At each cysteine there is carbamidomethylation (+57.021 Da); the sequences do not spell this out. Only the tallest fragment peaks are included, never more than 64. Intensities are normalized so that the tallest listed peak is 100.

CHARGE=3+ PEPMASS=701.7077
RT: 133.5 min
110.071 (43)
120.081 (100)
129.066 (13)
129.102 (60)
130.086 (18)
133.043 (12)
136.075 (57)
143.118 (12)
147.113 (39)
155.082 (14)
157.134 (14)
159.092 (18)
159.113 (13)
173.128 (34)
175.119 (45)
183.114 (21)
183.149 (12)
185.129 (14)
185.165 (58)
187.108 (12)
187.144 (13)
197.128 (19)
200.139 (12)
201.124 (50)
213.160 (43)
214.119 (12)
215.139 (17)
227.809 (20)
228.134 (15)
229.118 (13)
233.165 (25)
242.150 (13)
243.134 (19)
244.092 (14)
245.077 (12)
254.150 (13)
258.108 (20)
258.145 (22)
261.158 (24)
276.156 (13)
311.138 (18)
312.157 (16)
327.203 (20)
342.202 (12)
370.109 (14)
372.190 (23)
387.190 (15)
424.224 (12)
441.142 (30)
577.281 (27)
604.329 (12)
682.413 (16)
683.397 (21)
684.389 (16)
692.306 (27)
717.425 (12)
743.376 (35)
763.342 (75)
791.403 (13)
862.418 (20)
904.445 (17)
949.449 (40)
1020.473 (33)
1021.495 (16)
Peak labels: 147.11 (y1 +K), 276.16 (y2 +E), 577.28 (y5 +TAE), 692.31 (y6 +D), 763.34 (y7 +A), 862.42 (y8 +V), 949.45 (y9 +S), 1020.47 (y10 +A), 213.16 (b2 +LV), 683.40 (b6), 129.10 (y1-H2O), 130.09 (y1-NH3), 258.15 (y2-H2O), 387.19 (y3-H2O), 185.17 (a2), 342.20 (int. VLE)
Match: LVLEQ[Deamidated]VVTSIASVADTAEEK, likely; alternatively LVLEQVVTSIASVADTAEEK at M+1, unlikely
Deamidation and a 13C precursor both add about 1 Da.
Observed mass: 2102.101 Da

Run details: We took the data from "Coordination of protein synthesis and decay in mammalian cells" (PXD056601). Species sampled: Mus musculus. Proteins were proteolysed with trypsin. Instrument = Orbitrap Exploris 480; fragmentation = HCD.